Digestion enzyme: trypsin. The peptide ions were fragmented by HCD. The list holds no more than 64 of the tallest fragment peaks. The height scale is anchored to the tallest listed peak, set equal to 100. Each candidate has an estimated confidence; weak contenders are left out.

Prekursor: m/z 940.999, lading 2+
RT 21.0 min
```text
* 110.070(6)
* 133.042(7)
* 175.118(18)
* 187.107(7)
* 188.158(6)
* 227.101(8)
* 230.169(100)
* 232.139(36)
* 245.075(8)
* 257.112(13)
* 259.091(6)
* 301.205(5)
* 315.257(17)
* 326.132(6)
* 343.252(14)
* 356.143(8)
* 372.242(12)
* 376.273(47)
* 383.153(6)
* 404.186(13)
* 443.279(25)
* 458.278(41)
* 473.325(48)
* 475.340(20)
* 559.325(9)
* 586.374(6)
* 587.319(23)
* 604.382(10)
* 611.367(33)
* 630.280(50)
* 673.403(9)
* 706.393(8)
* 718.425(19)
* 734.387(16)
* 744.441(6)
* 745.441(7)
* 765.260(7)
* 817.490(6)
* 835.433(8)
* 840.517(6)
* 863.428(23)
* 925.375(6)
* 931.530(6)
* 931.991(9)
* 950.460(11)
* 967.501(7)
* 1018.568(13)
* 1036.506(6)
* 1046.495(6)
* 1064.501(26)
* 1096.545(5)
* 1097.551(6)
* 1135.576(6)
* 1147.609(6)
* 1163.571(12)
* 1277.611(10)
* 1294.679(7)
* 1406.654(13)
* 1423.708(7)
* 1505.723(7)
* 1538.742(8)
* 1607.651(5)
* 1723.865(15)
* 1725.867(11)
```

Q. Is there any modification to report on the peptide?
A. Yes. On the peptide: a TMT 6/10/11-plex tag on the N-terminus and a TMT 6/10/11-plex tag on K12.

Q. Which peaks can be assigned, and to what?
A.
y1 +K[TMT6plex]: 376.273
y2 +V: 475.340
y3 +E: 604.382
y4 +N: 718.425
y5 +V: 817.490
y6 +N: 931.530
y7 +S: 1018.568
y8 +E: 1147.609
y9 +F: 1294.679
y10 +E: 1423.708
y11 +D: 1538.742
b1 +[TMT6plex]-I: 343.252
b2 +D: 458.278
b3 +E: 587.319
b4 +F: 734.387
b5 +E: 863.428
b6 +S: 950.460
b7 +N: 1064.501
b8 +V: 1163.571
b9 +N: 1277.611
b10 +E: 1406.654
b11 +V: 1505.723
y3-H2O: 586.374
b7-H2O: 1046.495
a1: 315.257
a3: 559.325
a4: 706.393
a5: 835.433
a7: 1036.506
a8: 1135.576
prec-H2O 2+: 931.991
int(DE): 245.075
tag ion: 230.169

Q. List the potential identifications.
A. [TMT6plex]-IDEFESNVNEVK[TMT6plex] (99%)